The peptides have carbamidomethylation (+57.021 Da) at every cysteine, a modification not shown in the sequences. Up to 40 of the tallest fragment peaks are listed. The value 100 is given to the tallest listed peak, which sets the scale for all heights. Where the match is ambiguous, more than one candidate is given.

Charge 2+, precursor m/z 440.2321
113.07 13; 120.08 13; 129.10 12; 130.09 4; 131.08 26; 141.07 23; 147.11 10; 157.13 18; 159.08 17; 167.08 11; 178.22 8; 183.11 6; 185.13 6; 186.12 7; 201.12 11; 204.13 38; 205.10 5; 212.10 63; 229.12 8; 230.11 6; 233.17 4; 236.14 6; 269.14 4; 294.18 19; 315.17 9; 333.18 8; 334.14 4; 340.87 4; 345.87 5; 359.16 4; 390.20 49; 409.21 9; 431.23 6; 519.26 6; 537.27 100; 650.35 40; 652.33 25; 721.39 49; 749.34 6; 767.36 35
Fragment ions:
| m/z | ion |
|---|---|
| 120.08 | imm F |
| 129.10 | y1-H2O |
| 130.09 | y1-NH3 |
| 131.08 | a2 |
| 141.07 | b2-H2O |
| 147.11 | y1 |
| 157.13 | int(AL-CO) |
| 159.08 | b2 |
| 185.13 | int(AL) |
| 186.12 | y2-H2O |
| 204.13 | y2 |
| 205.10 | int(FG) |
| 212.10 | b3-H2O |
| 230.11 | b3 |
| 269.14 | y5++ |
| 315.17 | y3-H2O |
| 333.18 | y3 |
| 334.14 | int(FGE) |
| 390.20 | y4 |
| 431.23 | precursor-H2O++ |
| 519.26 | y5-H2O |
| 537.27 | y5 |
| 650.35 | y6 |
| 721.39 | y7 |
Match: GTALFGEGK 99%
Modifications: none
Mass error: -0.2 ppm
Matched intensity: 75%
Cleavages seen: 7 of 8
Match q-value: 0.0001
Residues whose order the peaks leave open: G1-T2

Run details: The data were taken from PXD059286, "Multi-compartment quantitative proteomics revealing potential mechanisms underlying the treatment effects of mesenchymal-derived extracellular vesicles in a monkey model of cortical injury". The biological material was derived from Macaca mulatta. Experimental condition: material: depleted plasma; health: cortical injury of primary motor cortex; time: 14 days after injury (before second infusion). Peptides were produced with trypsin as the protease. Fragment spectra were generated by HCD and measured on Orbitrap Fusion Lumos.